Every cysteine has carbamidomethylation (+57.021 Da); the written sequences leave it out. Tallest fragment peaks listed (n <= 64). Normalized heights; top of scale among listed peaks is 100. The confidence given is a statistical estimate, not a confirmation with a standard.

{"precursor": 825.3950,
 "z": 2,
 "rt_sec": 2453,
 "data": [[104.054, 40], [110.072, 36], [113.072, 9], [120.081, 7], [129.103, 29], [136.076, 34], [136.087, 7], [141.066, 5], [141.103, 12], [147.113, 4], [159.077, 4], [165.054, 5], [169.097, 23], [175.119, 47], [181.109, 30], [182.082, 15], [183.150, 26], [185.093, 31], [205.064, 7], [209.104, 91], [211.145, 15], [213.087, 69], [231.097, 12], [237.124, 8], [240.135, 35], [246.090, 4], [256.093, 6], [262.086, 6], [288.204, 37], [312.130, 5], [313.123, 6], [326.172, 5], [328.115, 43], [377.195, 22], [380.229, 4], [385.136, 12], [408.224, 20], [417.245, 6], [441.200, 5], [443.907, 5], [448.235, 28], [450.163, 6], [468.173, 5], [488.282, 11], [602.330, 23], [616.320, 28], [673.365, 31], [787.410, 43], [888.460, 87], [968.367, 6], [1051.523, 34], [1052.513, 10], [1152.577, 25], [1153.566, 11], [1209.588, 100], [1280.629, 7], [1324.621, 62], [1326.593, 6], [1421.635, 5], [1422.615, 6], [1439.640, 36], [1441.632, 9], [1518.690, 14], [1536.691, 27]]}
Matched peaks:
y1 +R: 175.119
y2 +L: 288.204
y3 +E: 417.245
y4 +A: 488.282
y5 +N: 602.330
y6 +A: 673.365
y7 +N: 787.410
y8 +T: 888.460
y9 +Y: 1051.523
y10 +T: 1152.577
y11 +G: 1209.588
y12 +N[Deamidated]: 1324.621
y13 +D: 1439.640
y14 +P: 1536.691
b2 +LP: 211.145
b3 +D: 326.172
b4 +N[Deamidated]: 441.200
y13-H2O: 1421.635
y13-NH3: 1422.615
y14-H2O: 1518.690
a2: 183.150
int. GT-H2O: 141.066
int. GT: 159.077
int. PD-CO: 185.093
int. PD: 213.087
int. PDN[Deamidated]: 328.115
int. PDN[Deamidated]G: 385.136
immonium Y: 136.076
Candidate: LPDN[Deamidated]GTYTNANAELR
Certainty: 99%
Modified residues: deamidation on N4 | Calculated mass: 1648.7693 Da | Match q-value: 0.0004 | Measured neutral mass: 1648.775 Da

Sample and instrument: Conditions of this sample: material: cell pellet. The peptides come from proteins digested with trypsin. Acquisition instrument: Q Exactive.